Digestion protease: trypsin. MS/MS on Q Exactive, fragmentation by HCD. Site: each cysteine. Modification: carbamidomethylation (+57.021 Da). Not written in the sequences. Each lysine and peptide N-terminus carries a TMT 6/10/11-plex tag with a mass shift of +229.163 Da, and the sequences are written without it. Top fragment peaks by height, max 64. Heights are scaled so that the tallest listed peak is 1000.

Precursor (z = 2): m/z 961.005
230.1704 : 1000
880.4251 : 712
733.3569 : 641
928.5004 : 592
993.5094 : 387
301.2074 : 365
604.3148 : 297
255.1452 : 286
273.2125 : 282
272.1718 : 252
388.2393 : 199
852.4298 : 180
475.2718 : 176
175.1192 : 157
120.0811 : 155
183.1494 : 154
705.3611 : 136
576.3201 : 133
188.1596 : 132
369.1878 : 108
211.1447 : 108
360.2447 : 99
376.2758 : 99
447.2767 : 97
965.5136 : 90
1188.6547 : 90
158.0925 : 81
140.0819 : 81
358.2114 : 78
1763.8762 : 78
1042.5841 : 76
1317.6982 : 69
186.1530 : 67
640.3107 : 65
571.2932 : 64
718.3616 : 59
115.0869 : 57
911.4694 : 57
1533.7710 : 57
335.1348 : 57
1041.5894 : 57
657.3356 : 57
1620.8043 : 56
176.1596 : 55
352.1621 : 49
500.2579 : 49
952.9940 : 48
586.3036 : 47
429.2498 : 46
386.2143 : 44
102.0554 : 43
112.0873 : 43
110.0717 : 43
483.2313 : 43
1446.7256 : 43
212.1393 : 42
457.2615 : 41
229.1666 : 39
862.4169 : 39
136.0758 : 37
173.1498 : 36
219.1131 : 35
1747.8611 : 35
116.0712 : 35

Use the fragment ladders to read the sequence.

A precursor at m/z 961.005 with charge 2+ means a neutral mass of 1919.995 Da.

y series | from C-terminus | start H2O + H+ (19.018):
y1 175.1192: +156.1014 = R
y2 272.1718: +97.0526 = P
y3 386.2143: +114.0425 = N
y4 500.2579: +114.0436 = N
y5 571.2932: +71.0353 = A
y6 718.3616: +147.0684 = F
y8 928.5004: +210.1388 = a gap (could be L/I + P, in either order)
y9 1041.5894: +113.0890 = L/I
y10 1188.6547: +147.0653 = F
y11 1317.6982: +129.0435 = E
y12 1446.7256: +129.0274 = E
y13 1533.7710: +87.0454 = S
y14 1620.8043: +87.0333 = S
The gap from the last y ion to the whole peptide (MH+) is 300.20, which corresponds to A with the terminal +229.16

Start at 1.007 (a proton) and follow the b series from the N-terminus:
b1 301.2074: +300.2001 = A with the terminal +229.16
b2 388.2393: +87.0319 = S
b3 475.2718: +87.0325 = S
b4 604.3148: +129.0430 = E
b5 733.3569: +129.0421 = E
b6 880.4251: +147.0682 = F
b7 993.5094: +113.0843 = L/I

That gives ASSEEFL[gap 210.1388]FANNPR; these steps do not settle the rest. L = Leu or Ile.

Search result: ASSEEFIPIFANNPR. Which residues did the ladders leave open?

The gap of 210.1388 is PI, calculated 210.137.
Total: 1919.994 Da calculated, 1919.995 Da from the precursor.

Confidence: very strong
Marked peaks: 175.1192 (y1), 272.1718 (y2), 386.2143 (y3), 500.2579 (y4), 571.2932 (y5), 718.3616 (y6), 928.5004 (y8), 1041.5894 (y9), 1188.6547 (y10), 1317.6982 (y11), 1446.7256 (y12), 1533.7710 (y13), 1620.8043 (y14), 301.2074 (b1), 388.2393 (b2), 475.2718 (b3), 604.3148 (b4), 733.3569 (b5), 880.4251 (b6), 993.5094 (b7), 158.0925 (y1-17), 255.1452 (y2-17), 369.1878 (y3-17), 483.2313 (y4-17), 911.4694 (y8-17), 457.2615 (b3-18), 586.3036 (b4-18), 862.4169 (b6-18), 273.2125 (a1), 360.2447 (a2), 447.2767 (a3), 576.3201 (a4), 705.3611 (a5), 852.4298 (a6), 965.5136 (a7), 183.1494 (int. IP-28), 211.1447 (int. IP), 219.1131 (int. FA), 358.2114 (int. FIP), 429.2498 (int. PIFA), 657.3356 (int. PIFANN), 102.0554 (Imm-E), 112.0873 (Imm-R-17), 120.0811 (Imm-F), 230.1704 (cleaved tag)